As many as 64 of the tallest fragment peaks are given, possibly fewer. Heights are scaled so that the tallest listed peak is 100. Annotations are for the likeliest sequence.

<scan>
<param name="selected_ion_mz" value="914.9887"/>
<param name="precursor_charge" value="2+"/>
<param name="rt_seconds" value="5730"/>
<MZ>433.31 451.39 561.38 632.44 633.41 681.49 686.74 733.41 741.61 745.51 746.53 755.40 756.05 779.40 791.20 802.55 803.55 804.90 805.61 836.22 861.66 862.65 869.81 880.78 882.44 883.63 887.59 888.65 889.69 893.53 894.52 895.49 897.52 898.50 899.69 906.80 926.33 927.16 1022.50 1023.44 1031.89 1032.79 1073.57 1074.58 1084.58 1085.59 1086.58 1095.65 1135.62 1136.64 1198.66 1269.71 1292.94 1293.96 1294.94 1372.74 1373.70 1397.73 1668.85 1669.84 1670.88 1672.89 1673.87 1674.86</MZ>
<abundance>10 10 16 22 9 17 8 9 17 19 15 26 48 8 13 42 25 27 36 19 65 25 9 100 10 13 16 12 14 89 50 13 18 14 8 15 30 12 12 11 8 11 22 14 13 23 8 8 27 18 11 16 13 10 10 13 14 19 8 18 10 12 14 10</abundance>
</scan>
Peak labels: 1084.58: y9; 433.31: b1 +(tmtpro)-Q; 561.38: b3 +GA; 632.44: b4 +A; 745.51: b5 +L; 802.55: b6 +G; 897.52: b7-H2O or y7-NH3; 633.41: b4 13C; 803.55: b6 13C
Best hit: (tmtpro)-QGAALGIPYFTAC(cam)R
Match confidence: fairly confident
Modified residues: a TMTpro tag on the N-terminus and carbamidomethylation on C13
Elemental formula: C76[13C]7H130N20[15N]2O22S
Intensity explained: 14%
Cleavages seen: 5 of 13
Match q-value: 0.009
From protein: Quinone oxidoreductase (Cryz, Q6AYT0)
Protein positions: 125-138
Protein's organism: Rattus norvegicus
Neutral mass: 1827.963 Da
Residues the ladder does not order: G2-A3, I7-R14

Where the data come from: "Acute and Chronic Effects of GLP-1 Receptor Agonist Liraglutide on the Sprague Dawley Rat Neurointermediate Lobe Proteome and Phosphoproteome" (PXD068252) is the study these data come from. Source organism: Rattus norvegicus. The proteins were cleaved with trypsin. Recorded with CID fragmentation (instrument: Orbitrap Fusion Lumos). Fragment masses are of low resolution, good to about 0.5 m/z.